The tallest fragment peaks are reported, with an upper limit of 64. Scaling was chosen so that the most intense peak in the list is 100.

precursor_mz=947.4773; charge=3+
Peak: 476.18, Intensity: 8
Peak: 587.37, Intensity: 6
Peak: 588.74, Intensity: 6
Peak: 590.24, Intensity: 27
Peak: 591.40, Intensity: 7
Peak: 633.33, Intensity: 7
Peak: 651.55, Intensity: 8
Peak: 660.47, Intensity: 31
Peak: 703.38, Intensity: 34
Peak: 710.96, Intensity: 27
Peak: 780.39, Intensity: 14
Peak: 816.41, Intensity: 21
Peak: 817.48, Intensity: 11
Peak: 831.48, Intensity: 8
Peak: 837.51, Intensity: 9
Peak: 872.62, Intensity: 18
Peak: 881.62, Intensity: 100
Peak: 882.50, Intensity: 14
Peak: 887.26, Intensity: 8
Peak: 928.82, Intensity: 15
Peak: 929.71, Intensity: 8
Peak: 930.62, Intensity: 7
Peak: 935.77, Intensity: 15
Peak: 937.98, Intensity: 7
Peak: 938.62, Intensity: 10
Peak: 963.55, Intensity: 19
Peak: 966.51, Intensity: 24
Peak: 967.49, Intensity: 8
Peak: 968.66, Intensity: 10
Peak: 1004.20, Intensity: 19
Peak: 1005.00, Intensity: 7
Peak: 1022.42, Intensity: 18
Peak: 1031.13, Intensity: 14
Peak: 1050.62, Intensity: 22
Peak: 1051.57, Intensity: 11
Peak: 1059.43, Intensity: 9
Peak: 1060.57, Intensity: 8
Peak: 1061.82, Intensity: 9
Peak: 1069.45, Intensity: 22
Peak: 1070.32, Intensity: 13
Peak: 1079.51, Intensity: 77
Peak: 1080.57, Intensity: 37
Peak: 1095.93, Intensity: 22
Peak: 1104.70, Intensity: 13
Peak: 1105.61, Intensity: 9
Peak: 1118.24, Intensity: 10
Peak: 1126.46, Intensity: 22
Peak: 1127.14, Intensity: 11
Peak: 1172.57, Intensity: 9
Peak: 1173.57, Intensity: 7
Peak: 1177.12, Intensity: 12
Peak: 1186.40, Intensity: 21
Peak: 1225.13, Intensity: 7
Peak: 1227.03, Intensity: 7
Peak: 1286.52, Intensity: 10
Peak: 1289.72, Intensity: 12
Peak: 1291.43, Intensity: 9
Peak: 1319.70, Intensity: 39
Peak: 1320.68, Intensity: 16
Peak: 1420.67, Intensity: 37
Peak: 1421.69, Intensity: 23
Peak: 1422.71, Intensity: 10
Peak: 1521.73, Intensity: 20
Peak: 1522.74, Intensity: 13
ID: IQEVYFGELPLMTPTASFIINGDER
Estimated confidence: firm, 99%
PTMs: none; Molecular formula: C129H198N30O40S; Calculated monoisotopic mass: 2839.4102 Da; Bonds covered: 14 of 24; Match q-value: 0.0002; Measured neutral mass: 2839.410 Da
Fragment assignments: y16(2+) at 881.62; b9 at 1079.51; y12 at 1319.70; b9 M+1 at 1080.57; y13 or b12 at 1420.67; y6 at 703.38; y12(2+) at 660.47; y13(2+) or b12(2+) at 710.96; y5 at 590.24; b8 at 966.51; b19(2+) at 1069.45; y9 at 1050.62; y21(2+) at 1186.40; y7 at 816.41; b13 at 1521.73; b18-H2O(2+) at 1004.20; y8 at 963.55; y16-H2O(2+) at 872.62; y12 M+1 at 1320.68; y19(2+) at 1031.13; b6 at 780.39; b13 M+1 at 1522.74; y20(2+) at 1104.70; b11 at 1289.72; y21-H2O(2+) at 1177.12; y7 M+1 at 817.48; b7 at 837.51; y12-H2O(2+) at 651.55; y4 at 476.18; b8 M+1 at 967.49; b5 at 633.33; y17(2+) at 937.98; y5 M+1 at 591.40

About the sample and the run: Conditions of this sample: run type: fraction series; organism: Methanosaeta and Candidatus Velamenicoccus archaeovorus (enrichment culture); material: cells; medium: methanogenic medium with limonene as carbon source; extract: 10 000 S pellet (10kS cells); fraction: gel slice 01. The digest was prepared with trypsin. Setup: LTQ Orbitrap Velos, CID. Fragment m/z values are accurate only to about 0.5.